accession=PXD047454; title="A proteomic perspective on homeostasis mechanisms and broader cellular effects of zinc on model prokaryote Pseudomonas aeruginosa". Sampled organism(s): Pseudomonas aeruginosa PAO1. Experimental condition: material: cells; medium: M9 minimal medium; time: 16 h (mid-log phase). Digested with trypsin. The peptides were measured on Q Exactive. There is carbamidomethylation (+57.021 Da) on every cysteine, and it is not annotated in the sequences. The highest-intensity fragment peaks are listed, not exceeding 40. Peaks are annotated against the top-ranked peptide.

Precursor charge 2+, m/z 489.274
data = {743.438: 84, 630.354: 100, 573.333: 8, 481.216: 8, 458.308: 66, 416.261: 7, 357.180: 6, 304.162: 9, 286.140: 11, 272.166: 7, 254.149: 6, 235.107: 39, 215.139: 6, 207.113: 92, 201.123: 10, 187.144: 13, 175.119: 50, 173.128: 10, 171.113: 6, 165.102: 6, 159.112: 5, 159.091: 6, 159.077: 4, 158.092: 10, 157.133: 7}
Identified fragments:
y1	175.119
y4	458.308
y5	573.333
y6	630.354
y7	743.438
b2	235.107
y1-NH3	158.092
a2	207.113
int. IG	171.113
int. IGD	286.140
Interpretation: AYIGDLAVR
How sure: very high, 99%
Not ruled out: -
Monoisotopic mass: 976.5342 Da; Intensity explained: 81%; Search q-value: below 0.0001; From protein: Biotin carboxylase (PA5436, Q9HTD0); Position in protein: 252-260; Organism: Pseudomonas aeruginosa; Measured neutral mass: 976.533 Da; Order not shown by the fragments: A1-Y2, L6-V8